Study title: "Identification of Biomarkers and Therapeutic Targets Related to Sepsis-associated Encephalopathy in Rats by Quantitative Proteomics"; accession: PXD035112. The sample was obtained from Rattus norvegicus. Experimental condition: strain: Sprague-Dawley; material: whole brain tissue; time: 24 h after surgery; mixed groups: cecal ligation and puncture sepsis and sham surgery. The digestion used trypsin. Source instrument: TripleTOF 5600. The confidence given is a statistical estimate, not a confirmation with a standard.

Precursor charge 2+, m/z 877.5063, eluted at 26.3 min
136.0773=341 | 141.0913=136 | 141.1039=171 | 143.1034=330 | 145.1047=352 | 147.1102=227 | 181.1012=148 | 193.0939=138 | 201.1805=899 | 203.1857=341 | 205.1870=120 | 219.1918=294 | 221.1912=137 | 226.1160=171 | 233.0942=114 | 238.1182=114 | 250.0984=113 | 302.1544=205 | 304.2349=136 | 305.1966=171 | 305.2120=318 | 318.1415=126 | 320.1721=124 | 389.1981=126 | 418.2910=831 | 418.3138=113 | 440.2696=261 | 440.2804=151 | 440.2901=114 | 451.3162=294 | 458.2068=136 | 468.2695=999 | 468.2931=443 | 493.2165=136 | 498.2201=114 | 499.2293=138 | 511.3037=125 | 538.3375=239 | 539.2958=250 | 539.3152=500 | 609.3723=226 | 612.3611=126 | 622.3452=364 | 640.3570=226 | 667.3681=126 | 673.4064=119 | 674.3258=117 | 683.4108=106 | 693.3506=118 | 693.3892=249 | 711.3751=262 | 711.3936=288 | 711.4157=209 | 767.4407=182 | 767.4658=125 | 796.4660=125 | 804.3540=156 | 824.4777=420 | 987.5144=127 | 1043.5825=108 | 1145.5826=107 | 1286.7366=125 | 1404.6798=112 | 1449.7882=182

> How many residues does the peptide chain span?
11 residues.

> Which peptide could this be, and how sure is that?
[iTRAQ8plex]-YATALYSAASK[iTRAQ8plex] (0.99)

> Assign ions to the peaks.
{"b1": 468.2695, "b2": 539.3152, "b5": 824.4777, "b3-H2O": 622.3452, "Imm-Y": 136.0773, "cleaved tag": 305.2120, "y1": 451.3162, "b4": 711.3936, "b4-H2O": 693.3892, "b3": 640.3570, "a1": 440.2804, "a3": 612.3611, "y5": 767.4658, "y10": 1286.7366}

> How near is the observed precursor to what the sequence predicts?
Taking 877.5009 as the calculated m/z, the error equals +6.2 ppm.

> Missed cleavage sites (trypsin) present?
No.